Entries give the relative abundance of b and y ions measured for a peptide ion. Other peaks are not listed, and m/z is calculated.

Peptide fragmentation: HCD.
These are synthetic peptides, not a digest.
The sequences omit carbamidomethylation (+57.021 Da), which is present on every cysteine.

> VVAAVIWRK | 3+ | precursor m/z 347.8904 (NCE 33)
BEGIN PEAKS
mz:147.113 i:4 assignment:y1
mz:199.144 i:10 assignment:b2
mz:270.181 i:6 assignment:b3
mz:301.692 i:11 assignment:y4(2+)
mz:303.214 i:8 assignment:y2
mz:341.218 i:4 assignment:b4
mz:351.227 i:9 assignment:y5(2+)
mz:386.745 i:9 assignment:y6(2+)
mz:422.264 i:6 assignment:y7(2+)
mz:489.293 i:68 assignment:y3
mz:602.377 i:100 assignment:y4
mz:701.446 i:47 assignment:y5
mz:772.483 i:35 assignment:y6
mz:843.520 i:18 assignment:y7
END PEAKS

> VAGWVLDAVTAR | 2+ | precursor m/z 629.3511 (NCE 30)
BEGIN PEAKS
mz:171.113 i:19 assignment:b2
mz:175.119 i:5 assignment:y1
mz:228.134 i:14 assignment:b3
mz:246.156 i:2 assignment:y2
mz:347.204 i:9 assignment:y3
mz:414.214 i:35 assignment:b4
mz:446.272 i:9 assignment:y4
mz:513.282 i:11 assignment:b5
mz:515.788 i:1 assignment:y9(2+)
mz:517.309 i:26 assignment:y5
mz:626.366 i:2 assignment:b6
mz:632.336 i:47 assignment:y6
mz:745.420 i:100 assignment:y7
mz:844.489 i:87 assignment:y8
mz:1030.568 i:8 assignment:y9
mz:1087.589 i:30 assignment:y10
mz:1158.627 i:8 assignment:y11
END PEAKS

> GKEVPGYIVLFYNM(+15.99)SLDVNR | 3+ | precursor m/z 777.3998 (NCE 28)
BEGIN PEAKS
mz:175.119 i:27 assignment:y1
mz:186.124 i:27 assignment:b2
mz:289.162 i:27 assignment:y2
mz:315.166 i:7 assignment:b3
mz:388.230 i:40 assignment:y3
mz:414.235 i:67 assignment:b4
mz:422.732 i:7 assignment:b8(2+)
mz:472.266 i:13 assignment:b9(2+)
mz:482.729 i:20 assignment:y8(2+)
mz:503.257 i:67 assignment:y4
mz:528.808 i:33 assignment:b10(2+)
mz:564.261 i:20 assignment:y9(2+)
mz:602.342 i:7 assignment:b11(2+)
mz:616.341 i:33 assignment:y5
mz:637.795 i:20 assignment:y10(2+)
mz:703.373 i:100 assignment:y6
mz:731.372 i:33 assignment:b7
mz:844.456 i:73 assignment:b8
mz:850.409 i:40 assignment:y7
mz:943.525 i:87 assignment:b9
mz:958.982 i:20 assignment:y16(2+)
mz:964.452 i:87 assignment:y8
mz:1056.609 i:53 assignment:b10
mz:1127.515 i:80 assignment:y9
mz:1203.677 i:33 assignment:b11
mz:1274.583 i:40 assignment:y10
mz:1387.667 i:20 assignment:y11
END PEAKS

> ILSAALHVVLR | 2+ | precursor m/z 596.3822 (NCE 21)
BEGIN PEAKS
mz:175.119 i:7 assignment:y1
mz:227.175 i:32 assignment:b2
mz:288.203 i:5 assignment:y2
mz:314.207 i:6 assignment:b3
mz:385.245 i:3 assignment:b4
mz:387.271 i:8 assignment:y3
mz:439.782 i:11 assignment:y8(2+)
mz:456.282 i:16 assignment:b5
mz:483.298 i:100 assignment:y9(2+)
mz:486.340 i:12 assignment:y4
mz:539.840 i:26 assignment:y10(2+)
mz:569.366 i:11 assignment:b6
mz:623.399 i:38 assignment:y5
mz:706.425 i:8 assignment:b7
mz:736.483 i:28 assignment:y6
mz:805.493 i:9 assignment:b8
mz:807.520 i:27 assignment:y7
mz:904.561 i:5 assignment:b9
mz:965.589 i:62 assignment:y9
mz:1017.646 i:8 assignment:b10
mz:1078.673 i:2 assignment:y10
END PEAKS